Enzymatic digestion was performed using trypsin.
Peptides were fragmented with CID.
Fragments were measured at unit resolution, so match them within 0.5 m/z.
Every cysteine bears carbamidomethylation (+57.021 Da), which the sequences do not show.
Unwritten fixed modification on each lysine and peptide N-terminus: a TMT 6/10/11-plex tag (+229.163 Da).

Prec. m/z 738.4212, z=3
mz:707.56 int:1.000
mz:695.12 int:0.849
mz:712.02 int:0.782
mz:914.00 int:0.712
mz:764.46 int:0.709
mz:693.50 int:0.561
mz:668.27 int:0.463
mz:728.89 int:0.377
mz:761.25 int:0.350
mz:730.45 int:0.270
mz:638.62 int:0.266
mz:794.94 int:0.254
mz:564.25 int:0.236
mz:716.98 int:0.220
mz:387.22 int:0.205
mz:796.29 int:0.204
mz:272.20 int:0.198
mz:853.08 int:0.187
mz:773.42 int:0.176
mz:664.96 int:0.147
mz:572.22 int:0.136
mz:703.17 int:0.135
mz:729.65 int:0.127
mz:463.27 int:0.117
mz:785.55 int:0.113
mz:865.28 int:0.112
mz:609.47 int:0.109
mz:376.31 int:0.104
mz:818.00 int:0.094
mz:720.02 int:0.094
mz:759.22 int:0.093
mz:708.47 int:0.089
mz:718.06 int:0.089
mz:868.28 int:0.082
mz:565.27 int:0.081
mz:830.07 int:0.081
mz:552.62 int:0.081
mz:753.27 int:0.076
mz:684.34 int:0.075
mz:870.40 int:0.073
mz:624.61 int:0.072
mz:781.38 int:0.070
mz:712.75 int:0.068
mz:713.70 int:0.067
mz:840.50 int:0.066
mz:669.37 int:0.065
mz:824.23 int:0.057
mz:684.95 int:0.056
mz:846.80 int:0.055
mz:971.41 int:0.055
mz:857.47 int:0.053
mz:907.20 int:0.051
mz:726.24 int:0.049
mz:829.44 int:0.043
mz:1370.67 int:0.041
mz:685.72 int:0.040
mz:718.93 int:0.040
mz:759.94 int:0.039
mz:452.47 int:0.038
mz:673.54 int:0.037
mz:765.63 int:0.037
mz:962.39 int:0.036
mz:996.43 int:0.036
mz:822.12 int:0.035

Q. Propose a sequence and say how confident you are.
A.
#1 QDVPPVPAALQSLPALDPR | near certain

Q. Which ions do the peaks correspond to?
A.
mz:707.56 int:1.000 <unassigned>
mz:695.12 int:0.849 <unassigned>
mz:712.02 int:0.782 <unassigned>
mz:914.00 int:0.712 <b16 2+>
mz:764.46 int:0.709 <unassigned>
mz:693.50 int:0.561 <unassigned>
mz:668.27 int:0.463 <y6>
mz:728.89 int:0.377 <unassigned>
mz:761.25 int:0.350 <unassigned>
mz:730.45 int:0.270 <unassigned>
mz:638.62 int:0.266 <unassigned>
mz:794.94 int:0.254 <unassigned>
mz:564.25 int:0.236 <unassigned>
mz:716.98 int:0.220 <b12 2+>
mz:387.22 int:0.205 <y3>
mz:796.29 int:0.204 <unassigned>
mz:272.20 int:0.198 <y2>
mz:853.08 int:0.187 <unassigned>
mz:773.42 int:0.176 <b13 2+ or y15 2+>
mz:664.96 int:0.147 <unassigned>
mz:572.22 int:0.136 <b3>
mz:703.17 int:0.135 <unassigned>
mz:729.65 int:0.127 <unassigned>
mz:463.27 int:0.117 <unassigned>
mz:785.55 int:0.113 <unassigned>
mz:865.28 int:0.112 <b6>
mz:609.47 int:0.109 <b10 2+>
mz:376.31 int:0.104 <unassigned>
mz:818.00 int:0.094 <unassigned>
mz:720.02 int:0.094 <unassigned>
mz:759.22 int:0.093 <unassigned>
mz:708.47 int:0.089 <unassigned>
mz:718.06 int:0.089 <unassigned>
mz:868.28 int:0.082 <y8>
mz:565.27 int:0.081 <unassigned>
mz:830.07 int:0.081 <unassigned>
mz:552.62 int:0.081 <b9 2+>
mz:753.27 int:0.076 <unassigned>
mz:684.34 int:0.075 <unassigned>
mz:870.40 int:0.073 <unassigned>
mz:624.61 int:0.072 <unassigned>
mz:781.38 int:0.070 <y7>
mz:712.75 int:0.068 <unassigned>
mz:713.70 int:0.067 <unassigned>
mz:840.50 int:0.066 <unassigned>
mz:669.37 int:0.065 <unassigned>
mz:824.23 int:0.057 <unassigned>
mz:684.95 int:0.056 <unassigned>
mz:846.80 int:0.055 <unassigned>
mz:971.41 int:0.055 <unassigned>
mz:857.47 int:0.053 <b15 2+>
mz:907.20 int:0.051 <unassigned>
mz:726.24 int:0.049 <unassigned>
mz:829.44 int:0.043 <unassigned>
mz:1370.67 int:0.041 <unassigned>
mz:685.72 int:0.040 <unassigned>
mz:718.93 int:0.040 <unassigned>
mz:759.94 int:0.039 <unassigned>
mz:452.47 int:0.038 <unassigned>
mz:673.54 int:0.037 <b11 2+>
mz:765.63 int:0.037 <unassigned>
mz:962.39 int:0.036 <unassigned>
mz:996.43 int:0.036 <y9>
mz:822.12 int:0.035 <unassigned>